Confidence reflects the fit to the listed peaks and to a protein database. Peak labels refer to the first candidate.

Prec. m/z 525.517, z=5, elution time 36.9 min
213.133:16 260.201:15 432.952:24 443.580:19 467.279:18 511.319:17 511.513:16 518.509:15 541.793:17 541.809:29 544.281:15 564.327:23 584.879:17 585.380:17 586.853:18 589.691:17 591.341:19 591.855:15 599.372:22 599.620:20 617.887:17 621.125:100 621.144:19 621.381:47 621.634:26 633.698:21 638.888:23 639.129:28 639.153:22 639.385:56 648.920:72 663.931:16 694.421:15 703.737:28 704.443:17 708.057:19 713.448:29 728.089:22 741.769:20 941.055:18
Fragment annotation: 260.20 (y2 +LK), 584.88 (y10(2+)), 648.92 (y11(2+) +K), 432.95 (y11(3+)), 713.45 (y12(2+) +E), 941.06 (y16(2+)), 704.44 (y12-18(2+)), 541.79 (b10-17(2+)), 591.34 (b11-17(2+)), 585.38 (y10(2+)+i)
Ranking:
- AASKEKKLDQVEKELLRVGQLLK: uncertain
Neutral mass: 2622.549 Da

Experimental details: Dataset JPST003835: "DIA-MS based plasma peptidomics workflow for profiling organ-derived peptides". Organism of origin: Mus musculus. Experimental condition: material: liver; extract: endogenous peptide extract. These are peptides measured without any protease digest. Mass spectrometer used: timsTOF HT.